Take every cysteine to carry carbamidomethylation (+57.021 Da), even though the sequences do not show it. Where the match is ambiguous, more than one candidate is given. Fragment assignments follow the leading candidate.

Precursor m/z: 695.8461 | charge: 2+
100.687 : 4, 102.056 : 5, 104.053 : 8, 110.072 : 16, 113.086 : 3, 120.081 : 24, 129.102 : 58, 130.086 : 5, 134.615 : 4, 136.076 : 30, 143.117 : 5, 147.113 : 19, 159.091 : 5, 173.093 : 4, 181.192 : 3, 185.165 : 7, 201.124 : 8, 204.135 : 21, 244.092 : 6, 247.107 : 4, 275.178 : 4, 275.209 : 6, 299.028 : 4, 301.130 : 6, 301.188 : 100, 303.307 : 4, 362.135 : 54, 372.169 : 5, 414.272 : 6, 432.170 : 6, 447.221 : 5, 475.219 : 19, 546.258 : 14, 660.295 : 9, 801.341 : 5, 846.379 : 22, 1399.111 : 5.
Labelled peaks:
  147.11 y(1)
  204.14 y(2)
  301.19 y(3)
  414.27 y(4)
  247.11 b(2)
  362.14 b(3)
  475.22 b(4)
  546.26 b(5)
  660.30 b(6)
  846.38 b(7)
  129.10 y(1)-H2O
  130.09 y(1)-NH3
  447.22 a(4)
  301.13 int(NW)
  372.17 int(ANW)
  432.17 int(NWM)
  104.05 imm. M
  136.08 imm. Y
  159.09 imm. W
Putative IDs:
1. (+26)-YGDLANWMIPGK, probability 90%
PTMs: an acetaldehyde adduct on the N-terminus
Intensity explained: 77%
Precursor neutral mass: 1389.678 Da
Order not fixed by the main ion series: Y1-G2

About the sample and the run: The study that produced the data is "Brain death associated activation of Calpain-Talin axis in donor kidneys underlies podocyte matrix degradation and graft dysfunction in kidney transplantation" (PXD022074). The sample under study is from Homo sapiens. Conditions of this sample: run type: fraction series; material: kidney cortex biopsy, pooled; fraction: gel slice 13. The protein sample was treated with trypsin for digestion. The mass spectrometer used for acquisition was Q Exactive HF.